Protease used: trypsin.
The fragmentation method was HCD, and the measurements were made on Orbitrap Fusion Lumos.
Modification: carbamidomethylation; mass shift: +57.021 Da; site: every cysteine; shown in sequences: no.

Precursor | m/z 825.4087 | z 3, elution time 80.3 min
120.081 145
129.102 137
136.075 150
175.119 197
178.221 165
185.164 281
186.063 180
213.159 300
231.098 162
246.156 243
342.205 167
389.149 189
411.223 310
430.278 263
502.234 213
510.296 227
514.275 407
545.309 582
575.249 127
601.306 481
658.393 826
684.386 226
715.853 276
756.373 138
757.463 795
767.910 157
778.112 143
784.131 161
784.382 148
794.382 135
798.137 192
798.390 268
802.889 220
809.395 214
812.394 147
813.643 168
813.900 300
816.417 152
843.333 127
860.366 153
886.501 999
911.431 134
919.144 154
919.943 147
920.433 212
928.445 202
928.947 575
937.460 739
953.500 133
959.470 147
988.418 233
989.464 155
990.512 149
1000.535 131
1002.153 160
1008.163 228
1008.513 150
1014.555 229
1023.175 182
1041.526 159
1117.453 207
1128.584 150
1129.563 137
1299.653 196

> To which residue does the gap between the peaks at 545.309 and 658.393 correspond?
Difference 113.084, in line with leucine or isoleucine (L/I) (residue mass 113.084).

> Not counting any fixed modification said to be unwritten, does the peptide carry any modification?
Nope.

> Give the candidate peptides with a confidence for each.
#1 LVECVPNFSEGNNQEVIDAIAR, probability 99%

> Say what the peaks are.
120.081 = imm F, 175.119 = y(1), 185.164 = a(2), 213.159 = b(2), 246.156 = y(2), 342.205 = b(3), 389.149 = internal VEC, 430.278 = y(4), 502.234 = b(4), 545.309 = y(5), 575.249 = internal PNFSE, 601.306 = b(5), 658.393 = y(6), 757.463 = y(7), 794.382 = b(7)-H2O, 812.394 = b(7), 886.501 = y(8), 928.445 = y(17)-H2O^2, 928.947 = y(17)-NH3^2, 937.460 = y(17)^2, 959.470 = b(8), 1014.555 = y(9), 1128.584 = y(10), 1299.653 = y(12)

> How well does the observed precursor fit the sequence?
Theory gives m/z 825.4042; the error is then +5.5 ppm.

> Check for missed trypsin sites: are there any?
None present.